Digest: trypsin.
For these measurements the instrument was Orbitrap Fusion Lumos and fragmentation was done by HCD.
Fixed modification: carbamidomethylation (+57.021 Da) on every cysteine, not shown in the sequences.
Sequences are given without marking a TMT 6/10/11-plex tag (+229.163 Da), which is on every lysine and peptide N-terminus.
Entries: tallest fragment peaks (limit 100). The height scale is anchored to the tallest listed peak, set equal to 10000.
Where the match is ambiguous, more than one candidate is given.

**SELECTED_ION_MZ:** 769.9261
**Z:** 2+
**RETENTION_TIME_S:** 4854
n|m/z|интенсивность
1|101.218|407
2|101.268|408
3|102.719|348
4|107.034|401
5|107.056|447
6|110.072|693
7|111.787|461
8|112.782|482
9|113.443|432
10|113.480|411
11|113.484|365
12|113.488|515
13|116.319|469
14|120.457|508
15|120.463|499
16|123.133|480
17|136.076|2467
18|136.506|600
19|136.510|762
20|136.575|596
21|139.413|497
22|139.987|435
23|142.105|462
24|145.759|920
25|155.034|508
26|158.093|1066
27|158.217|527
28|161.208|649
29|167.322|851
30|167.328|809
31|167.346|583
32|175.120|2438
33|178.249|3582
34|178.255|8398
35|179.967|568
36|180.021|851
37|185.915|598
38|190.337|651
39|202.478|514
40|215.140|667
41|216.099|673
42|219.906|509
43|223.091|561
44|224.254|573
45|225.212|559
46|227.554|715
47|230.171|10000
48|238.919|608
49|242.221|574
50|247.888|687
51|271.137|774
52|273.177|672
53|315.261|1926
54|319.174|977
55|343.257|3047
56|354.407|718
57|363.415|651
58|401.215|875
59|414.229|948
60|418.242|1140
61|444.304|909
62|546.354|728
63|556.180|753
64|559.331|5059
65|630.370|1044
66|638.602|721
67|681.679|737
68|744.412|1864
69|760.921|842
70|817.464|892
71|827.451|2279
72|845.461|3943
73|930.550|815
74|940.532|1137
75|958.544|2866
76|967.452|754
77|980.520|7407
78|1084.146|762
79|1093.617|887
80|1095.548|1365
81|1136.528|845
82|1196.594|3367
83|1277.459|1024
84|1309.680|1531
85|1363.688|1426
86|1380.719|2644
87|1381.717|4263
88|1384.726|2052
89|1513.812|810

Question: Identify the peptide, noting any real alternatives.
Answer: LTDANTLYVGSR, probability 99%

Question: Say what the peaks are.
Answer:
* 175.120 = y(1)
* 319.174 = y(3)
* 418.242 = y(4)
* 980.520 = y(9)
* 1095.548 = y(10)
* 1196.594 = y(11)
* 343.257 = b(1)
* 444.304 = b(2)
* 559.331 = b(3)
* 630.370 = b(4)
* 744.412 = b(5)
* 845.461 = b(6)
* 958.544 = b(7)
* 158.093 = y(1)-NH3
* 401.215 = y(4)-NH3
* 827.451 = b(6)-H2O
* 940.532 = b(7)-H2O
* 315.261 = a(1)
* 817.464 = a(6)
* 930.550 = a(7)
* 760.921 = precursor-H2O^2
* 136.076 = Imm-Y
* 230.171 = intact tag

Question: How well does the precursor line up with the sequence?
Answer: m/z (calc) = 769.9224; error = +4.8 ppm.

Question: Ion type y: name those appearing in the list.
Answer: y1, y3, y4, y9, y10 and y11.

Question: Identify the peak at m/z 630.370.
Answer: At m/z 630.370 the ion is b(4), which denotes the first 4 residues (LTDA), charge 1+.

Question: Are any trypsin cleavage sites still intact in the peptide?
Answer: It has none.